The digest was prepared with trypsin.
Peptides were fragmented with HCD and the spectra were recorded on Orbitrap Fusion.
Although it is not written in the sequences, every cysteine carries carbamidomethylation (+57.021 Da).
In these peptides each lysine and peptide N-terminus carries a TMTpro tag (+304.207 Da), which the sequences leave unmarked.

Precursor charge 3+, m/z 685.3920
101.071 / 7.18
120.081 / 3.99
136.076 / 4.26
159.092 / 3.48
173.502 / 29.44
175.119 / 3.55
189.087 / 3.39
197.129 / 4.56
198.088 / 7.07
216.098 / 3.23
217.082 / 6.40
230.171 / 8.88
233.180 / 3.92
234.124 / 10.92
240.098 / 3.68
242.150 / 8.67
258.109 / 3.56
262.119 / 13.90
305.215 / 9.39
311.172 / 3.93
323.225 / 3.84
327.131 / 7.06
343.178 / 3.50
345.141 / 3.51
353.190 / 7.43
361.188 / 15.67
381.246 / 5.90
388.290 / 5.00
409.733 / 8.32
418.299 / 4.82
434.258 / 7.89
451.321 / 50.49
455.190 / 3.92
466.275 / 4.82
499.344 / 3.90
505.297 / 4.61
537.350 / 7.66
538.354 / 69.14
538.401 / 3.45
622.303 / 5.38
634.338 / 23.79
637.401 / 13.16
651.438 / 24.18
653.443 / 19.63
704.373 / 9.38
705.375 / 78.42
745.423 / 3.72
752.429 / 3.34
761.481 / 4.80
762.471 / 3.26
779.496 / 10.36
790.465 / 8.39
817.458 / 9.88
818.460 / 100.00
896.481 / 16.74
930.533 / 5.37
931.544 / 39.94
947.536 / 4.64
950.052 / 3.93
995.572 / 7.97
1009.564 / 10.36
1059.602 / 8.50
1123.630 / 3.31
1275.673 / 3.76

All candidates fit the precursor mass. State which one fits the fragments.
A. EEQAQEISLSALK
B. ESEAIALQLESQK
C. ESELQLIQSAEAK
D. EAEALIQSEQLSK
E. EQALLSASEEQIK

Option D: EAEALIQSEQLSK. Match counts for b and y ions: 2 for A, 2 for B, 2 for C, 14 for D and 2 for E.

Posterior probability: 99%
Fragment ions: 451.321 -> y1+; 538.354 -> y2+; 651.438 -> y3+; 779.496 -> y4+; 995.572 -> y6+; 1123.630 -> y7+; 434.258 -> b1+; 505.297 -> b2+; 634.338 -> b3+; 705.375 -> b4+; 818.460 -> b5+; 931.544 -> b6+; 1059.602 -> b7+; 1275.673 -> b9+; 761.481 -> y4-H2O+; 762.471 -> y4-NH3+; 381.246 -> y4-H2O++; 790.465 -> a5+; 189.087 -> int SE-CO; 198.088 -> int QS-H2O; 216.098 -> int QS; 217.082 -> int SE; 240.098 -> int EQ-H2O; 242.150 -> int IQ; 258.109 -> int EQ; 327.131 -> int QSE-H2O; 345.141 -> int QSE; 101.071 -> imm. Q; 305.215 -> intact tag